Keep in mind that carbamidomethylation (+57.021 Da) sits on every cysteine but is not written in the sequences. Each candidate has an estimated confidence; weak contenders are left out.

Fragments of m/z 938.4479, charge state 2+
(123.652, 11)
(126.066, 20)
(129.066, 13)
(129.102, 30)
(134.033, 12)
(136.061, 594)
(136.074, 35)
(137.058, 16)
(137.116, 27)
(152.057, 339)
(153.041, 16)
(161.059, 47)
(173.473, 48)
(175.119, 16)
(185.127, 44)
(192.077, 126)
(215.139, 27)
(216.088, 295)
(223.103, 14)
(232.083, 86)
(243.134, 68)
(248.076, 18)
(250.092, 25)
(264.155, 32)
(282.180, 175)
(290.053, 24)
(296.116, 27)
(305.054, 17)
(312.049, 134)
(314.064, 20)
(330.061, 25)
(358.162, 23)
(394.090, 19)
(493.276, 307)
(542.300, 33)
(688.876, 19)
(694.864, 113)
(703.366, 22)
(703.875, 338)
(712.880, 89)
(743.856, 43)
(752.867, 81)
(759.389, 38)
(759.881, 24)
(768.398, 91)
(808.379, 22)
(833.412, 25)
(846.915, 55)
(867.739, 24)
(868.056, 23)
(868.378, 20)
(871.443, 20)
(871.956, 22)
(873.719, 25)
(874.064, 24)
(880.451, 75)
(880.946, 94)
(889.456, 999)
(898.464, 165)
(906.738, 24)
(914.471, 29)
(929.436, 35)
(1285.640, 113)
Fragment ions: 185.127 y1 +R[Label:13C(6)15N(4)], 282.180 y2 +P, 493.276 y4 +PN, 752.867 y12^2+, 243.134 b2 +LE, 542.300 y9-98^2+, 703.875 y12-98^2+, 743.856 y12-18^2+, 768.398 y13-98^2+, 1285.640 b11-98, 215.139 a2, 889.456 p-98^2+, 929.436 p-18^2+
Putative peptide: LEEPPELNR[Label:13C(6)15N(4)]QS[Phospho]PNPR[Label:13C(6)15N(4)] (confidence 99%)
Mods: a heavy SILAC label on R9, phosphorylation on S11 and a heavy SILAC label on R15
Precursor error: +1.2 ppm
Cleavages seen: 5 of 14
Species: Homo sapiens
Neutral mass: 1874.881 Da

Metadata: The specimen is from Homo sapiens. The instrument used was Orbitrap Fusion.